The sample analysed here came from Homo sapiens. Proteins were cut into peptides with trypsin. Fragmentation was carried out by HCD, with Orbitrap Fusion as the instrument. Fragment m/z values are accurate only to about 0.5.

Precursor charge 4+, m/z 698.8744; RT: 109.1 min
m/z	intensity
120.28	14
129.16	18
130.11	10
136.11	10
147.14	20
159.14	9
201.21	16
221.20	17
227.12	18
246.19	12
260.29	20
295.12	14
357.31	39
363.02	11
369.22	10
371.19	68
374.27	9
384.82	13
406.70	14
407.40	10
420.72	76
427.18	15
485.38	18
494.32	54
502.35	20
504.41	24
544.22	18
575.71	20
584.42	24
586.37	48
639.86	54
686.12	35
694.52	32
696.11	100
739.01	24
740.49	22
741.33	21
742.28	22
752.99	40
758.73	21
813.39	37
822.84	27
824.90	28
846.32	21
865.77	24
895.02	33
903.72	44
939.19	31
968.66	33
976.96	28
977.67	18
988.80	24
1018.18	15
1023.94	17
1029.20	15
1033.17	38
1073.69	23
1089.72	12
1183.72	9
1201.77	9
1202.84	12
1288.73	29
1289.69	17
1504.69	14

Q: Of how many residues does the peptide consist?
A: 24 residues.

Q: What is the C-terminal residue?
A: That is lysine (K).

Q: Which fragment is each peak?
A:
  120.28 imm F
  129.16 y1-H2O
  136.11 imm Y
  147.14 y1
  159.14 a2
  260.29 y2
  371.19 b6++
  420.72 b7++
  485.38 y4-NH3 or b8-H2O++
  494.32 b8++
  502.35 y4
  575.71 b9++
  586.37 b5-H2O
  639.86 b10++
  694.52 precursor-H2O++++
  752.99 b12++
  824.90 b14++
  903.72 y16++
  968.66 b17++
  976.96 y17++
  1023.94 b18-H2O++
  1033.17 b18++
  1073.69 y9
  1089.72 b19++
  1183.72 y11-H2O
  1201.77 y11
  1288.73 y12
  1289.69 y12 iso1
  1504.69 b12

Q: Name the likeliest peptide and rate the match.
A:
1. GERNFHVFYQLLSGASEELLNKLK (confidence 0.99)

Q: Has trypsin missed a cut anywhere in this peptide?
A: 2 skipped, after R3 and K22.

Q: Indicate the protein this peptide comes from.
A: Unconventional myosin-Ib (MYO1B, O43795), residues 201 to 224.